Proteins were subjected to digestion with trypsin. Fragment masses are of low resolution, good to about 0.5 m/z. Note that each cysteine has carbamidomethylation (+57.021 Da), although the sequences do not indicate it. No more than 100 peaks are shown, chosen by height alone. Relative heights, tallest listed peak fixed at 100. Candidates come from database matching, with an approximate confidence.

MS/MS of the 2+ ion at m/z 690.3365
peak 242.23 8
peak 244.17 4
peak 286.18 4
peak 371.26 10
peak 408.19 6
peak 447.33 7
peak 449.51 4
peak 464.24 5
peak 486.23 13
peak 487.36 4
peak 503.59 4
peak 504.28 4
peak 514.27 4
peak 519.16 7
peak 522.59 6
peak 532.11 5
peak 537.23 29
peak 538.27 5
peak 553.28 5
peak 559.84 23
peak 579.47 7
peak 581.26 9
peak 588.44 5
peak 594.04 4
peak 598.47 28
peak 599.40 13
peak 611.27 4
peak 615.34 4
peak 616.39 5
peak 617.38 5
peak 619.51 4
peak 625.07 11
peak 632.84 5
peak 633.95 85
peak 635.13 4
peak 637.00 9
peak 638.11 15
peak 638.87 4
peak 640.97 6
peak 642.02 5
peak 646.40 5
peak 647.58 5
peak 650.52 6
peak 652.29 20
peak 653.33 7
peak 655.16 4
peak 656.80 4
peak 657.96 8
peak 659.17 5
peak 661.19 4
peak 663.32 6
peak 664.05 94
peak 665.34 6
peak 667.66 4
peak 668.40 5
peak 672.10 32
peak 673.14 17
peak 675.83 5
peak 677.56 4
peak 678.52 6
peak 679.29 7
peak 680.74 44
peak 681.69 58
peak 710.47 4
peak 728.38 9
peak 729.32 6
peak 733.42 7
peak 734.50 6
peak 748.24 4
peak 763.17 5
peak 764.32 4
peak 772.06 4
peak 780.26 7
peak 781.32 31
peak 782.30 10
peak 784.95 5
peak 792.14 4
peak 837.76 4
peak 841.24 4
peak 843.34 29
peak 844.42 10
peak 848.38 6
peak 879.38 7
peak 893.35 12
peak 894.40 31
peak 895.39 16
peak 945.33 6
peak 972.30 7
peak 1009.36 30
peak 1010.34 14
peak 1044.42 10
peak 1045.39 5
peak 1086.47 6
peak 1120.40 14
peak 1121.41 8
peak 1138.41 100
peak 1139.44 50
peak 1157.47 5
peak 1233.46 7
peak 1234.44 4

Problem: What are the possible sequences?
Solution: IKEDLEDENFK
Est. probability: 99%
Other possibilities: nothing close

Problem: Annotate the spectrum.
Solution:
242.23 → b_2
371.26 → b_3
408.19 → y_3
486.23 → b_4
487.36 → b_4 isotope
537.23 → y_4
538.27 → y_4 isotope
581.26 → b_5-18
633.95 → y_10(2+)
652.29 → y_5
653.33 → y_5 isotope
681.69 → prec-18(2+)
728.38 → b_6
781.32 → y_6
782.30 → y_6 isotope
843.34 → b_7
844.42 → b_7 isotope
894.40 → y_7
895.39 → y_7 isotope
1009.36 → y_8
1010.34 → y_8 isotope
1086.47 → b_9
1120.40 → y_9-18
1138.41 → y_9
1139.44 → y_9 isotope
1233.46 → b_10
1234.44 → b_10 isotope

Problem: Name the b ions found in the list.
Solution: b2, b3, b4, b6, b7, b9 and b10.